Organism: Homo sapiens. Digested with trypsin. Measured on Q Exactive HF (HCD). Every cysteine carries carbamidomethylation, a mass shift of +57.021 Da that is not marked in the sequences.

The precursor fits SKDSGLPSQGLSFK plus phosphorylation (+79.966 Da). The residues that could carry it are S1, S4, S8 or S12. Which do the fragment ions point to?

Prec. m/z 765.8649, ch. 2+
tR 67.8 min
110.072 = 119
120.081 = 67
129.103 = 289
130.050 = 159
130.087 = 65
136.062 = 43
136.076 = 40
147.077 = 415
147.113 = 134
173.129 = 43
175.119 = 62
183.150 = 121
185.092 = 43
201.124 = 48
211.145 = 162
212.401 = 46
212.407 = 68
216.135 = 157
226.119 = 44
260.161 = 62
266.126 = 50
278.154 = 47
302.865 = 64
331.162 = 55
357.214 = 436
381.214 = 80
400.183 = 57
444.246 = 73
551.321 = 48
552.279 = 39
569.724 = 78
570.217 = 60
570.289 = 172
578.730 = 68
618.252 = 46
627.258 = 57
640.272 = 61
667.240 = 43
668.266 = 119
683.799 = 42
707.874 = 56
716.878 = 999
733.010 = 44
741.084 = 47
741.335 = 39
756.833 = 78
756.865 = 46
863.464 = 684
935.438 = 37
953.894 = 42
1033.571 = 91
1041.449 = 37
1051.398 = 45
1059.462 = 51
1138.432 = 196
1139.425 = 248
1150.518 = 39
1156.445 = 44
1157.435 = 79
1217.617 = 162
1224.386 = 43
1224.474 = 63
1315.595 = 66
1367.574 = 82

The modification is located at S4, i.e. SKDS[+79.9663]GLPSQGLSFK. Evidence: b2 at 216.135, b3 at 331.162 and y12 at 1315.595. Fits S4. Does not fit S1. The signal assigned to b6 at 668.266, y8 at 863.464 and y10 at 1033.571 is compatible with S4 and not with S8. Ion evidence (b6 at 668.266, y8 at 863.464 and y10 at 1033.571) fits S4, not S12.

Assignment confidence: 99%
Ions assigned:
147.113  y1
381.214  y3
551.321  y5
863.464  y8
1033.571  y10
1315.595  y12
216.135  b2
331.162  b3
668.266  b6
1150.518  b11
129.103  y1-H2O
130.087  y1-NH3
1217.617  y12-H3PO4
400.183  b4-H3PO4
570.289  b6-H3PO4
640.272  a6
716.878  parent-H3PO4(2+)
756.865  parent-H2O(2+)
173.129  internal LS-CO
183.150  internal LP-CO
185.092  internal PS
201.124  internal LS
211.145  internal LP
120.081  F immonium